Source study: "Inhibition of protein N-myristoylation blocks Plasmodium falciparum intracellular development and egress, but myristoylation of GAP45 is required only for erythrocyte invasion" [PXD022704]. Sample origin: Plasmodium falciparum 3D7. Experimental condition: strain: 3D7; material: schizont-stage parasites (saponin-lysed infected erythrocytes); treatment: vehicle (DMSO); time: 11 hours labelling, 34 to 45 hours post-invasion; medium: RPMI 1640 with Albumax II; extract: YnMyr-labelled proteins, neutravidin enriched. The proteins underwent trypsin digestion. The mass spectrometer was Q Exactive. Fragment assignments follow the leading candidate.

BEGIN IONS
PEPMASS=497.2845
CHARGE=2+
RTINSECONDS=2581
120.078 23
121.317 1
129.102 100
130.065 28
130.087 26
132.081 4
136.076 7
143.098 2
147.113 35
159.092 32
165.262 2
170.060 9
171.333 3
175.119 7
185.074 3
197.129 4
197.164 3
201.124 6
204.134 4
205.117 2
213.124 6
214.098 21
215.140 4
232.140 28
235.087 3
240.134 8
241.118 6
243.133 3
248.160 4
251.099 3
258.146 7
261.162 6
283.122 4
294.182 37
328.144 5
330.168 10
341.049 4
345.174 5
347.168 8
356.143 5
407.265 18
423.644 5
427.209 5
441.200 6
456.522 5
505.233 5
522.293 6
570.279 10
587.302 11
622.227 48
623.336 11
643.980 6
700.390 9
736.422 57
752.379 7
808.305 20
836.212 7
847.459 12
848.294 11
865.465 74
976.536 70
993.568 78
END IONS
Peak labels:
ion	m/z
y1	147.11
y2	294.18
y3	407.27
y4	522.29
y5	623.34
y6	736.42
y7	865.47
b2	258.15
b5	587.30
b6	700.39
b7	847.46
y1-H2O	129.10
y1-NH3	130.09
b2-H2O	240.13
b2-NH3	241.12
b5-NH3	570.28
parent	993.57
int LTD	330.17
immonium F	120.08
Best match: KELTDIFK [near certain, 99%]
Chemical formula: C46H76N10O14; Theoretical neutral mass: 992.5542 Da; Share of listed intensity explained: 56%; Observed mass: 992.554 Da